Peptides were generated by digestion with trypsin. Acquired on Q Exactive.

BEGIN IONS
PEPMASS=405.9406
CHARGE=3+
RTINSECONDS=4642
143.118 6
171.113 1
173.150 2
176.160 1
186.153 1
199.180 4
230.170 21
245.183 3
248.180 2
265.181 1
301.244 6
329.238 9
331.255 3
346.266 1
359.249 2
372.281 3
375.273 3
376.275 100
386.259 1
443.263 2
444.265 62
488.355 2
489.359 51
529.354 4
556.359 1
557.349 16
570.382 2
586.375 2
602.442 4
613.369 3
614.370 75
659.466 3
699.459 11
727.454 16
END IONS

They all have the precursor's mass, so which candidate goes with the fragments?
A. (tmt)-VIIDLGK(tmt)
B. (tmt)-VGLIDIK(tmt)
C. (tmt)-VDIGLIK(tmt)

Choice C ((tmt)-VDIGLIK(tmt)). In terms of matched b and y ions, the counts are 2 for A, 6 for B and 10 for C.

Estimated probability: 99%
Fragment ions:
ion	m/z
y1	376.275
y2	489.359
y2++	245.183
y3	602.442
y4	659.466
b1	329.238
b2	444.265
b3	557.349
b4	614.370
b5	727.454
y1-NH3	359.249
a1	301.244
a3	529.354
a4	586.375
a5	699.459
internal IG-CO	143.118
internal IG	171.113
intact tag	230.170